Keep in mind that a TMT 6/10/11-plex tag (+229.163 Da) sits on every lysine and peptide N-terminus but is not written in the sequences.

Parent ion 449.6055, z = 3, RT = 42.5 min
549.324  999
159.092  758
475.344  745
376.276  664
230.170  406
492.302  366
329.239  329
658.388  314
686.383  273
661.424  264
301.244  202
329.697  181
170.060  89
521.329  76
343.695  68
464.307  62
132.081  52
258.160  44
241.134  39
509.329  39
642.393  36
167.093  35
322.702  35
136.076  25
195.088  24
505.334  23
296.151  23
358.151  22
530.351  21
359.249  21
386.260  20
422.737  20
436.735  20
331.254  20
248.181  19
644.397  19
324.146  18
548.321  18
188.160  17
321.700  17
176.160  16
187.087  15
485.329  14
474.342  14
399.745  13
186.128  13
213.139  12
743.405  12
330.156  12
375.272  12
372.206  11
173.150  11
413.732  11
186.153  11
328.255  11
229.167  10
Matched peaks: 376.276 y1, 475.344 y2, 661.424 y3, 399.745 y4 2+, 329.239 b1, 492.302 b2, 549.324 b3, 686.383 b4, 343.695 b4 2+, 436.735 b5 2+, 359.249 y1-NH3, 644.397 y3-NH3, 322.702 y3-NH3 2+, 301.244 a1, 464.307 a2, 521.329 a3, 658.388 a4, 167.093 internal-GH-CO, 195.088 internal-GH, 296.151 internal-HW-CO, 324.146 internal-HW, 358.151 internal-YGH, 136.076 Imm-Y, 159.092 Imm-W, 230.170 cleaved tag
Matches: {"VYGHWVK": 0.99}
Elemental formula: C60[13C]8H101N13[15N]2O13; Matched intensity: 87%; Organism: Drosophila melanogaster

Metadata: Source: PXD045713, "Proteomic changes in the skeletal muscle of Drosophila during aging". The sample originates from Drosophila melanogaster. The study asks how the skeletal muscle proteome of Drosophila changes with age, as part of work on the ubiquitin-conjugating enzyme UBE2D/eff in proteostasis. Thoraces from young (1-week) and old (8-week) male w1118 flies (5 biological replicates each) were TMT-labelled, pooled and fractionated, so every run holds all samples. Conditions of this sample: run type: fraction series; strain: w1118; material: thorax (skeletal muscle), male; mixed conditions: age 1 week and 8 weeks; fraction: 11. Digest: trypsin. For these measurements the instrument was Orbitrap Fusion and fragmentation was done by HCD.